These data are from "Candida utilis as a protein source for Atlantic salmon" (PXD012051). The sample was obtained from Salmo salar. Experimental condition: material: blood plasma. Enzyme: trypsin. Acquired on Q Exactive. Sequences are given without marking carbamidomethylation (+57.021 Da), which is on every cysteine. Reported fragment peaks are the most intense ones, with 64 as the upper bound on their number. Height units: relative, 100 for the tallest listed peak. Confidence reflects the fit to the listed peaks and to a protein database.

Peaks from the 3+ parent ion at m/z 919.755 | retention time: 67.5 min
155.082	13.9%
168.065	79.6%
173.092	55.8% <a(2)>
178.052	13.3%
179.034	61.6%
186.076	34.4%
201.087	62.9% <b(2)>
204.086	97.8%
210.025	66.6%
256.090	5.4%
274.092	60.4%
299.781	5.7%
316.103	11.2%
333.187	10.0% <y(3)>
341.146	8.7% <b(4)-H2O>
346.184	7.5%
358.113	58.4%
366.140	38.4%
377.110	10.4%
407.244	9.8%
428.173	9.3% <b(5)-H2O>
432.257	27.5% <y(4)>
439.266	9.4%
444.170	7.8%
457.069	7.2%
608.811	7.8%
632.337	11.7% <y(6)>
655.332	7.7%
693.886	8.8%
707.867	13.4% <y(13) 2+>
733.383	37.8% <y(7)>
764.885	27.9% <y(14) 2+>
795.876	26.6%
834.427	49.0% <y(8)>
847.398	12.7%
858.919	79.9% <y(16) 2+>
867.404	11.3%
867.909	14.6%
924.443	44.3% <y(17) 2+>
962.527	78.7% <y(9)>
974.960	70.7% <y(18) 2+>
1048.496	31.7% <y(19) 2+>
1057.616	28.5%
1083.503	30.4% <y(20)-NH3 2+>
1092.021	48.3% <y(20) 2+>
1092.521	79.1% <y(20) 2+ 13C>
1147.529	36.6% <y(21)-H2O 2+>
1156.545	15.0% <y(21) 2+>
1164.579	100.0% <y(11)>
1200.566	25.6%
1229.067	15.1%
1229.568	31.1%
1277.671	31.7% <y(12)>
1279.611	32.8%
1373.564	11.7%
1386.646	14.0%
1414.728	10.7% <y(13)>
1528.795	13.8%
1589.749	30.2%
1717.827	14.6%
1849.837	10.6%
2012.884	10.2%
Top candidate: AETGSESFTMGMNHLSDKTTAEVTGR
Estimated confidence: 99%
Formula: C112H181N33O44S2
Theoretical neutral mass: 2756.2382 Da
Share of listed intensity explained: 51%
Bonds covered: 17 of 25
Source protein: Cystein proteinase inhibitor protein salarin (salarin, Q70SU8)
Protein's organism: Salmo salar
Neutral mass: 2756.243 Da
Stretches of unproven order: A1-E2, T3-S5, G11-M12, S16-D17, A21-E22, T24-R26